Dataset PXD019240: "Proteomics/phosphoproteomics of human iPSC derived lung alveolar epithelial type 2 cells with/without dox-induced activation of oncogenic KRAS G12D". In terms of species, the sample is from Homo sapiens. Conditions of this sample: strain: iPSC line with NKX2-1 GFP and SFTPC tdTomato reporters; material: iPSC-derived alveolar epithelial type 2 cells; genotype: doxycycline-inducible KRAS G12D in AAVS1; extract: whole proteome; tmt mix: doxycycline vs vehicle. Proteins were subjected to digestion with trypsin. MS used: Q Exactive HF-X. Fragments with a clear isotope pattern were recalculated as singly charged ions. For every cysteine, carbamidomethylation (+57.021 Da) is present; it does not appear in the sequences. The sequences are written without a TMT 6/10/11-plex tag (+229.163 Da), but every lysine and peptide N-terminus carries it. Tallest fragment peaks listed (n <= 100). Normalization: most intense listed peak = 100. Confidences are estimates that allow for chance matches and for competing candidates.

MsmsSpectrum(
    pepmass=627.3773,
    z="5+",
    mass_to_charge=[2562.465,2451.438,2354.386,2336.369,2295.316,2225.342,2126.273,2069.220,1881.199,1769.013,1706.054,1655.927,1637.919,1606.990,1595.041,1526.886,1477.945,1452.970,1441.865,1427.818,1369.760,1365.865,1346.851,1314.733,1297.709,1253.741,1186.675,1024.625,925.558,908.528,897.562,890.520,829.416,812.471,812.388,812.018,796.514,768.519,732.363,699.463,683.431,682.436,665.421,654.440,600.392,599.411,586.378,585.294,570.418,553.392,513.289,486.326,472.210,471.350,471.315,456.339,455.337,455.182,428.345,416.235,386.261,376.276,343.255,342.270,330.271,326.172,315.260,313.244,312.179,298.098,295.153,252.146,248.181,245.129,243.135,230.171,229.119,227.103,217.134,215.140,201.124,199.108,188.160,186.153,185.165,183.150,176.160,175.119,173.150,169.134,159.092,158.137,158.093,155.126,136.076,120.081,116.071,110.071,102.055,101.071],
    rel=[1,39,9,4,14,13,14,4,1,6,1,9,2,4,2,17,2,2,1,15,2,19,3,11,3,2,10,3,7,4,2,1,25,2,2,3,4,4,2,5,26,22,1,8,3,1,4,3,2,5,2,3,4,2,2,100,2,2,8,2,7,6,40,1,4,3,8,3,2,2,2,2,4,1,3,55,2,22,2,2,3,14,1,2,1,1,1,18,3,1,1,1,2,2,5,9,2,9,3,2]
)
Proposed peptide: LIPEPEVKIEVLQKPFICHR (0.99)
Mods: only the fixed ones
Elemental formula: C137[13C]12H245N32[15N]3O35S
Calculated monoisotopic mass: 3131.8502 Da
Protein match: Peptidyl-prolyl cis-trans isomerase FKBP14 (FKBP14, Q9NWM8)
Protein positions: 21-40
Specificity: one end was not made by the enzyme
Order not shown by the fragments: none
Peaks accounted for:
101.071,imm. Q
102.055,imm. E
110.071,imm. H
120.081,imm. F
158.093,y1-17
175.119,y1
199.108,int(PE-28)
201.124,int(EV-28)
215.140,int(IE-28)
217.134,int(PF-28)
227.103,int(PE)
229.119,int(EV)
230.171,tag ion
243.135,int(IE)
245.129,int(PF)
295.153,y2-17
298.098,int(CH)
312.179,y2
315.260,a1
326.172,int(PEV)
343.255,b1
428.345,a2
455.182,y3-17
456.339,b2
471.350,int(KI)
472.210,y3
486.326,int(QK)
553.392,b3
570.418,int(VKI)
585.294,y4
586.378,int(EVK)
599.411,int(LQK)
600.392,int(KIE)
654.440,a4
682.436,b4
683.431,int(PEVK)
699.463,int(EVKI)
732.363,y5
796.514,int(PEVKI)
812.388,y6-17
829.416,y6
890.520,b6-18
908.528,b6
925.558,int(PEVKIE)
1186.675,y7
1297.709,y8-17
1314.733,y8
1346.851,b8-18
1427.818,y9
1477.945,b9
1526.886,y10
1606.990,b10
1637.919,y11-18
1655.927,y11
1706.054,b11
1769.013,y12
2126.273,y13
2225.342,y14
2336.369,y15-18
2354.386,y15
2451.438,y16
2562.465,y17-18